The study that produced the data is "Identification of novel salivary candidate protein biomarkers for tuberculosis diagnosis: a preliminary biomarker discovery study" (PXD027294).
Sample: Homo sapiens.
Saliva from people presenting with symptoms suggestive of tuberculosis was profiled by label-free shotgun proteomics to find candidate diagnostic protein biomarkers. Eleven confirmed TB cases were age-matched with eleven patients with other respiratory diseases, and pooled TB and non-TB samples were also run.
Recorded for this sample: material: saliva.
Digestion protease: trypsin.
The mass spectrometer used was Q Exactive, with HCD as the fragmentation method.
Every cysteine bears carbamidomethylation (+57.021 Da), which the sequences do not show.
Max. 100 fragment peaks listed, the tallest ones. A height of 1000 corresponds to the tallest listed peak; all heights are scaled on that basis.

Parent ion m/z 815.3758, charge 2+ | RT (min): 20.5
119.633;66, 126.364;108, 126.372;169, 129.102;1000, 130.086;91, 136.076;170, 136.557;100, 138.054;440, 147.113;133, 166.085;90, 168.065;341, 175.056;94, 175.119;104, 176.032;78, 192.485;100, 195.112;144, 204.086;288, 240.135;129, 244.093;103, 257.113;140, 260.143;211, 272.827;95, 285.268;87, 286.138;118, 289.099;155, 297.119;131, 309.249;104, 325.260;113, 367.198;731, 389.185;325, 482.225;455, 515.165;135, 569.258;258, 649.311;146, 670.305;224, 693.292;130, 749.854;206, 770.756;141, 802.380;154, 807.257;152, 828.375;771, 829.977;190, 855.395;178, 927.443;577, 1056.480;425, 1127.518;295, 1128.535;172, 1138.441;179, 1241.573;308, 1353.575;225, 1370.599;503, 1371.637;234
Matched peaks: [(147.113, "y1+"), (367.198, "y3+"), (482.225, "y4+"), (569.258, "y5+"), (670.305, "y6+"), (828.375, "y8+"), (927.443, "y9+"), (1056.480, "y10+"), (1127.518, "y11+"), (1241.573, "y12+"), (1370.599, "y13+"), (749.854, "y14++"), (260.143, "b2+"), (389.185, "b3+"), (802.380, "b7+"), (129.102, "y1-H2O+"), (130.086, "y1-NH3+"), (1353.575, "y13-NH3+"), (244.093, "internal-EN"), (286.138, "internal-EVG"), (136.076, "immonium Y")]
Proposed sequence: MKENAEVGTTSN(+0.98)GYK (confidence 99%)
Modified residues: deamidation on N12 | Monoisotopic mass: 1628.7352 Da | Error: +1.1 ppm | Explained intensity: 61% | Bond coverage: 12 of 14 | Source protein: Desmocollin-2 (DSC2, Q02487) | Organism: Homo sapiens | Stretches of unproven order: G8-T9, G13-Y14